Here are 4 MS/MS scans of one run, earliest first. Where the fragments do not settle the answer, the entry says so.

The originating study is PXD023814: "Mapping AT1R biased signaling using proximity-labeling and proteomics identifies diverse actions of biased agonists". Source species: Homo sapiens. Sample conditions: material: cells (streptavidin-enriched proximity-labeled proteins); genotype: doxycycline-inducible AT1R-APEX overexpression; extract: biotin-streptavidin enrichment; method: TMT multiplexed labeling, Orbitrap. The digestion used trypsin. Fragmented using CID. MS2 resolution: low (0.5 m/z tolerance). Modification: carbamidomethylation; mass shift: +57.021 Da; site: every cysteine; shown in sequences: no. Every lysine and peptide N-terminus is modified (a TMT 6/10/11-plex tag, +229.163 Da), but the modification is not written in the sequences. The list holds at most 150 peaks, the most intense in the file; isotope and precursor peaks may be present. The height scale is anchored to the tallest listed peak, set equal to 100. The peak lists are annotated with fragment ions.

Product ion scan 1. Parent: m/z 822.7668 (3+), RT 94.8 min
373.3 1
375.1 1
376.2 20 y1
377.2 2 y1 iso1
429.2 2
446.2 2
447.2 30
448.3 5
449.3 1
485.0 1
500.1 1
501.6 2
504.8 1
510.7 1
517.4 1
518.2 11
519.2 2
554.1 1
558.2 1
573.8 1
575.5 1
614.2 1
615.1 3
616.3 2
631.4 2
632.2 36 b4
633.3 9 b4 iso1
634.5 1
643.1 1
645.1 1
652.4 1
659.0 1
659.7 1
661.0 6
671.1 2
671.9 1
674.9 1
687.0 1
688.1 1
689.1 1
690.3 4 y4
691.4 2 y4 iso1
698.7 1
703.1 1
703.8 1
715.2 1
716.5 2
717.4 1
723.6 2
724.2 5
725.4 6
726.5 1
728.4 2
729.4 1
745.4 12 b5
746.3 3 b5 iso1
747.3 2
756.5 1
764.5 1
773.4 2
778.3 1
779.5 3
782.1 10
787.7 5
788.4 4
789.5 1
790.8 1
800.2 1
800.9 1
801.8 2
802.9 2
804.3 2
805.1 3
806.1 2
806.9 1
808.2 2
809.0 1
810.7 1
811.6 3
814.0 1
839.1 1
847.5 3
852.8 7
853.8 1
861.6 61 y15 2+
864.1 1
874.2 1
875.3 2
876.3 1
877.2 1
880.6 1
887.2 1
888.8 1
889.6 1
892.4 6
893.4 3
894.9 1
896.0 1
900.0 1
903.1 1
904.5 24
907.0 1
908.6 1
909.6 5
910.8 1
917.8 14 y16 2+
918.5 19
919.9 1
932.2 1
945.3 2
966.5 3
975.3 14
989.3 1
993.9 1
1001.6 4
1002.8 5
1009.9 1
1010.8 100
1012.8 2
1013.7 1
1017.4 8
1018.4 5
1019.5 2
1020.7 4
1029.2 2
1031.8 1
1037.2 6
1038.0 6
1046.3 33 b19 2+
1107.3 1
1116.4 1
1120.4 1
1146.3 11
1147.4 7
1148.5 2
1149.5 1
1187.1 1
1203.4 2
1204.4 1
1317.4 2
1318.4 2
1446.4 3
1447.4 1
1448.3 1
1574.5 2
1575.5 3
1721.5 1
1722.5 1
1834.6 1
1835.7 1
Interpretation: SAPM(ox)LGGCQLGFGAPSSLNK, 70%

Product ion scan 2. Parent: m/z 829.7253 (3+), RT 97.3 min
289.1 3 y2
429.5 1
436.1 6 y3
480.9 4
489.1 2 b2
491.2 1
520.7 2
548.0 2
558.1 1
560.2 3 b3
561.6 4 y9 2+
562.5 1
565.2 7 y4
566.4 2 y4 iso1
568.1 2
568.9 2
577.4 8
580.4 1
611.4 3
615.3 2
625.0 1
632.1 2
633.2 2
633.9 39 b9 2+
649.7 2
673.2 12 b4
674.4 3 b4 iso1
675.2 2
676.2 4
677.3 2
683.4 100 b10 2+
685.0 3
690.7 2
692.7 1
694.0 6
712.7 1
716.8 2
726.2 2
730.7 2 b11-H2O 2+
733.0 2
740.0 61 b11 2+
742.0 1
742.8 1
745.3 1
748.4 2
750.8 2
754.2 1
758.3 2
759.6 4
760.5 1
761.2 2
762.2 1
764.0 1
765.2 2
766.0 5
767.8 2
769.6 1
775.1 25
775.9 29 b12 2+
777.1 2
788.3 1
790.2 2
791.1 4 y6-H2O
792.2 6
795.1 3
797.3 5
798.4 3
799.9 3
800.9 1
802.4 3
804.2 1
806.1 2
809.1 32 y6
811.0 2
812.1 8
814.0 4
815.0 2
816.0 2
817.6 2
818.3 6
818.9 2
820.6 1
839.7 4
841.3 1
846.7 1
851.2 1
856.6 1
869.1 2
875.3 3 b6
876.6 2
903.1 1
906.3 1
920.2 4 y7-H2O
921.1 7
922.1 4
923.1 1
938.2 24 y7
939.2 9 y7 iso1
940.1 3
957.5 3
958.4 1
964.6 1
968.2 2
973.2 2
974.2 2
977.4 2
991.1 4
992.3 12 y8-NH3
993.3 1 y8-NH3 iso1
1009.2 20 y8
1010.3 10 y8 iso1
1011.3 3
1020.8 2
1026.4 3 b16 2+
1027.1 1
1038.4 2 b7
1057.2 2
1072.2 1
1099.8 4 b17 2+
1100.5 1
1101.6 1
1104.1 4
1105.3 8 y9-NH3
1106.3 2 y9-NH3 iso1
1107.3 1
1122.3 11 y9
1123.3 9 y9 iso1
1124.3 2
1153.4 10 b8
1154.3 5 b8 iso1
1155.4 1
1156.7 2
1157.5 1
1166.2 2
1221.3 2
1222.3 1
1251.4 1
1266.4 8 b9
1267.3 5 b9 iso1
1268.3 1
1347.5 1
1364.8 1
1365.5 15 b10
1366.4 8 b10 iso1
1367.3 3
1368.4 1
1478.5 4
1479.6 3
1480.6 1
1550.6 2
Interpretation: CVALSDYDLVLAEDEEM(ox)NR, 99%
Mods: oxidation on M17
Mass error: +1.3 ppm
Bond coverage: 14 of 18

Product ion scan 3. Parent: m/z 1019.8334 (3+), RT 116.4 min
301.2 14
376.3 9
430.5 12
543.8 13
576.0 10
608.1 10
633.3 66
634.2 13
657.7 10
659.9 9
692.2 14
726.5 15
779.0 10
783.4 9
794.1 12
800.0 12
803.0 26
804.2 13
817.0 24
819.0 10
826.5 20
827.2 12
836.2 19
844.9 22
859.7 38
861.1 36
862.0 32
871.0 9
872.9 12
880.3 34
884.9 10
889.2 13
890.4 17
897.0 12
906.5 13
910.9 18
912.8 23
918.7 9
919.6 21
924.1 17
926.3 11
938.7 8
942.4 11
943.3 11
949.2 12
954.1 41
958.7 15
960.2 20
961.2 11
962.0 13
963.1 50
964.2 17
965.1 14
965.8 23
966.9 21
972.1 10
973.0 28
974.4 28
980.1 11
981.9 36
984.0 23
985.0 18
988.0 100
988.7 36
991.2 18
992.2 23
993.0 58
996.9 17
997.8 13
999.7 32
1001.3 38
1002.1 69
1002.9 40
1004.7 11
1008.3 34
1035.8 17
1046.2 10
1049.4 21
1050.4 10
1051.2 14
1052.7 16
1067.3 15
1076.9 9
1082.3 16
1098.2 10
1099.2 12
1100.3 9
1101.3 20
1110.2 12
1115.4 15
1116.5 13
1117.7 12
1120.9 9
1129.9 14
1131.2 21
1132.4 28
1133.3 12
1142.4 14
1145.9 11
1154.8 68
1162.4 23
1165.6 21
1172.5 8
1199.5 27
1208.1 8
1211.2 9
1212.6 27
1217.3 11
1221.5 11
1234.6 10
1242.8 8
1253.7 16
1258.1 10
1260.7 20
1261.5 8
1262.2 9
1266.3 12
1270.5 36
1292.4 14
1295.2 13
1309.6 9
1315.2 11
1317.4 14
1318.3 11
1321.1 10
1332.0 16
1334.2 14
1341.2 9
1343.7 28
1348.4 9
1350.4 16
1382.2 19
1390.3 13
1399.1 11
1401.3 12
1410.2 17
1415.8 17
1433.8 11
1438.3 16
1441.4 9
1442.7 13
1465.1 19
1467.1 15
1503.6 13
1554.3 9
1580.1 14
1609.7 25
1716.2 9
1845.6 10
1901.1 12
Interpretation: unidentified

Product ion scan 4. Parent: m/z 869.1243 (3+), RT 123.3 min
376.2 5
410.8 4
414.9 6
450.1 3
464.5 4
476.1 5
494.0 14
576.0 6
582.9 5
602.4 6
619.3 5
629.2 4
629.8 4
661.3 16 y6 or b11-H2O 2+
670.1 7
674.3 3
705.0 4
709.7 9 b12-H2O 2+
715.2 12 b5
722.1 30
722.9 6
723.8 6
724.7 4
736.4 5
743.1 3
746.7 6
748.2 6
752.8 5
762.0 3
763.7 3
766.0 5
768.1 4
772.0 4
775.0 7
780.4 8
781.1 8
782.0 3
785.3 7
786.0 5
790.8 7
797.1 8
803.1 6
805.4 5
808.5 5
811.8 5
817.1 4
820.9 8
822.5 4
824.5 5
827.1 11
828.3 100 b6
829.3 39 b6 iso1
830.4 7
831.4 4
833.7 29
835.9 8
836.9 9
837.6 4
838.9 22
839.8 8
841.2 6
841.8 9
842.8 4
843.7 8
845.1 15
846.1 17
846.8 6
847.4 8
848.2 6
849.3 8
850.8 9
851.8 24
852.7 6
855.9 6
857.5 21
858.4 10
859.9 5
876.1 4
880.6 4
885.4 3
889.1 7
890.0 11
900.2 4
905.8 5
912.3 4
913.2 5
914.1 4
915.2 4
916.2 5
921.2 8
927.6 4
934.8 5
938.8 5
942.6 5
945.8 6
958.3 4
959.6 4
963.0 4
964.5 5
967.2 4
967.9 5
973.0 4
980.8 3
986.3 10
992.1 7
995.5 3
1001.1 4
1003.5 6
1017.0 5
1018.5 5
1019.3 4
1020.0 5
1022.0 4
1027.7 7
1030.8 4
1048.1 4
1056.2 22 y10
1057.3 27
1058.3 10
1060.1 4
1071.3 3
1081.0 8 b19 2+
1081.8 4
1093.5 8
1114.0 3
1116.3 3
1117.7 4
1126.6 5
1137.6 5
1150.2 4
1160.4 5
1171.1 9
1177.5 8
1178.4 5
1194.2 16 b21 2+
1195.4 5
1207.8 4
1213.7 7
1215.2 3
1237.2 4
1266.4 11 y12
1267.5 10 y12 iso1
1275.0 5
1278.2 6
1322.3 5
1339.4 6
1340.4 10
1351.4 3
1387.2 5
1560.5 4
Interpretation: GGEELLPPESTPIPANLSQNLEA, 90%
Mods: only the fixed ones
Mass error: +1.0 ppm
Bond coverage: 6 of 22